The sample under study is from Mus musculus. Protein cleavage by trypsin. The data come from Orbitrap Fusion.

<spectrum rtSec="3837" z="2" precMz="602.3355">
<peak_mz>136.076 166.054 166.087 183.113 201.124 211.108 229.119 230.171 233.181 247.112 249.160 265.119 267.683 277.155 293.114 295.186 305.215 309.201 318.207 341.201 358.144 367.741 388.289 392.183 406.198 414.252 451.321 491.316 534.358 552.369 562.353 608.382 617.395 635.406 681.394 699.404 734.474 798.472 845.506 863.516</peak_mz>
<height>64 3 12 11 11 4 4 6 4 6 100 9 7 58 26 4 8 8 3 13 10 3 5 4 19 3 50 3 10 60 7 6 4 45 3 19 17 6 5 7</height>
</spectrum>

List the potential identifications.
1) LYEVM[Oxidation]TK[TMTpro]: confident

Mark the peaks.
136.076 → Y immonium
201.124 → internal EV-CO
211.108 → internal EV-H2O
229.119 → internal EV
247.112 → internal VM[Oxidation]
249.160 → a2
265.119 → internal YE-CO
277.155 → b2
293.114 → internal YE
305.215 → intact tag
392.183 → internal YEV
406.198 → b3
451.321 → y1
534.358 → y2-H2O
552.369 → y2
635.406 → y3-CH4SO
681.394 → y3-H2O
699.404 → y3
734.474 → y4-CH4SO
798.472 → y4
863.516 → y5-CH4SO

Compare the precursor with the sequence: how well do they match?
The theoretical m/z is 602.3344, which gives an error of +1.9 ppm.

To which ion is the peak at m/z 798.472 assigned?
m/z 798.472 is due to y4, that is, the last 4 residues (VMTK), charge 1+.